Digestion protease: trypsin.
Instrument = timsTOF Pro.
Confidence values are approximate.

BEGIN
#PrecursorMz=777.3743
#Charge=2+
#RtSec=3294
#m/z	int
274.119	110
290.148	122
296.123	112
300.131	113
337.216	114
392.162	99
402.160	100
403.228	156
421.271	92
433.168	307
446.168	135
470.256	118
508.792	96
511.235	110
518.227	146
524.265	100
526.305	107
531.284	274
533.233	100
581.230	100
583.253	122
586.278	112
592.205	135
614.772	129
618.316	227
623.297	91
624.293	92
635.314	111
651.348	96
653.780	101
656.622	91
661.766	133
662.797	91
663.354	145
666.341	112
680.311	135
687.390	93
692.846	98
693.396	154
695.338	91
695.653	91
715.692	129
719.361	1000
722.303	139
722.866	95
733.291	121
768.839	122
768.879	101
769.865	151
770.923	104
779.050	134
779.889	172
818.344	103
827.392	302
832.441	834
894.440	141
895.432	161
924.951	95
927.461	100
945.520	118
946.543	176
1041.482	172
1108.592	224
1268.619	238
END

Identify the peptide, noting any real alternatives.
GDLC[+57.0215]YLLTSQIDR [0.99]

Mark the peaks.
y(2): 290.148
y(3): 403.228
y(4): 531.284
y(5): 618.316
y(6): 719.361
y(7): 832.441
y(8): 945.520
y(9): 1108.592
y(10): 1268.619
b(4): 446.168

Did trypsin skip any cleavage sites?
Count: 0.